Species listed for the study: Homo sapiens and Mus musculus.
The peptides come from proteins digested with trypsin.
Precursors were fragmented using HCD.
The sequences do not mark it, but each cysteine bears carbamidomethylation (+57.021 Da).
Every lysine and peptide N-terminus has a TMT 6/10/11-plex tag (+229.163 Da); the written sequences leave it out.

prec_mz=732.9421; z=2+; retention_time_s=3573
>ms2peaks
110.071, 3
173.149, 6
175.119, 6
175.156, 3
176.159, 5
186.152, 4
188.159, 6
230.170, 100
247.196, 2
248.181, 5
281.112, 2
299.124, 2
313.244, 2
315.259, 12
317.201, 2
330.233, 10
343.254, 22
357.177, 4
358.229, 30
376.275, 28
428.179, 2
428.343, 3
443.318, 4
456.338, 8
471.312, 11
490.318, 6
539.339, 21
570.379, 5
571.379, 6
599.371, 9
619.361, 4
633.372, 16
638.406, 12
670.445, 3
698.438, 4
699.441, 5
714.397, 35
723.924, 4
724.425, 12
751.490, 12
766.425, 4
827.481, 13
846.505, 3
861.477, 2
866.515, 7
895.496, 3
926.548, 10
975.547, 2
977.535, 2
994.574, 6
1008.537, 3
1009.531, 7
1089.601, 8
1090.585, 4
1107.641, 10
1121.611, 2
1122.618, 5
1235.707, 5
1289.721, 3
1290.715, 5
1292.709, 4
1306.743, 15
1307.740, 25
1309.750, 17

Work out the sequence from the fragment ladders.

The 2+ precursor at m/z 732.9421 corresponds to a neutral mass of 1463.870 Da.

From a start of water plus a proton (19.018), the y ions read from the C-terminal end:
y1 376.275: +357.257 = K(+229.16)
y2 539.339: +163.064 = Y
y3 638.406: +99.067 = V
y4 751.490: +113.084 = L/I
y5 866.515: +115.025 = D
y6 994.574: +128.059 = Q
From the last y ion up to MH+: 470.30 = maybe L/I + Q, after taking off the terminal +229.16; order not shown

Starting from a proton (1.007), the b series reads from the N-terminus:
b1 358.229: +357.222 = Q with the terminal +229.16
b2 471.312: +113.083 = L/I
b3 599.371: +128.059 = Q
b4 714.397: +115.026 = D
b5 827.481: +113.084 = L/I
b6 926.548: +99.067 = V
Taking water and the last b ion from MH+ leaves 520.32 = maybe K(+229.16) + Y; order not shown

The assignment is QLQDIVYK, and calculation gives its mass as 1463.875 Da. The steps do not tell L from I, so the letters chosen there are not shown by the ladders.

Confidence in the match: confident, 99%
Peak annotations: 230.170 [cleaved tag]; 330.233 [a1]; 357.177 [int LQD]; 358.229 [b1]; 376.275 [y1]; 443.318 [a2]; 471.312 [b2]; 539.339 [y2]; 571.379 [a3]; 599.371 [b3]; 638.406 [y3]; 714.397 [b4]; 724.425 [p-NH3++]; 751.490 [y4]; 827.481 [b5]; 866.515 [y5]; 926.548 [b6]; 994.574 [y6]